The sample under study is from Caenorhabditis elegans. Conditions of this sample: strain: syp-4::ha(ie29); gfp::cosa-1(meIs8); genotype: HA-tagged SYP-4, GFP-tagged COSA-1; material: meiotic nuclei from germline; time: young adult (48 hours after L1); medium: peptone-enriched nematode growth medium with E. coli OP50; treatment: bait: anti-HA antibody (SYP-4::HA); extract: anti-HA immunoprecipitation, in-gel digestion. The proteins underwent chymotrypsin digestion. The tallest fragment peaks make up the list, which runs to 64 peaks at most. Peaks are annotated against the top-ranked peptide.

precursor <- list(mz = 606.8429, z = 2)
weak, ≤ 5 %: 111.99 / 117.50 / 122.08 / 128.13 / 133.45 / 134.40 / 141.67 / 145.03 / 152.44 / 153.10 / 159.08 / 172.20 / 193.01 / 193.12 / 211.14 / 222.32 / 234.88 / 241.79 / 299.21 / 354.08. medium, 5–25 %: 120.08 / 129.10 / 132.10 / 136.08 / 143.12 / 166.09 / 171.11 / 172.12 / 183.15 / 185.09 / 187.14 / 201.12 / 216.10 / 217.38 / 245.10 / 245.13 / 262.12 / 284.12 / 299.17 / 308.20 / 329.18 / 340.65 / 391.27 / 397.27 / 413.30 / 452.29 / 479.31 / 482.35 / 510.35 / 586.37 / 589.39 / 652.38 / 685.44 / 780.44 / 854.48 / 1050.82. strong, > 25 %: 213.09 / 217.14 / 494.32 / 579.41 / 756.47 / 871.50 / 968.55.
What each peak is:
- y(1), 132.10
- y(5), 586.37
- y(6), 685.44
- y(7), 756.47
- y(8), 871.50
- y(9), 968.55
- b(2), 245.13
- y(2)-18, 171.11
- y(3)-18, 299.17
- y(8)-17, 854.48
- a(2), 217.14
- int(PDA), 284.12
- int(PDAVRI), 652.38
Rank 1: MLPDAVRIQGL
Confidence in the match: near certain
Mods: none
Chemical formula: C53H93N15O15S
Theoretical neutral mass: 1211.6696 Da
Precursor mass error: +1.3 ppm
Observed mass: 1211.671 Da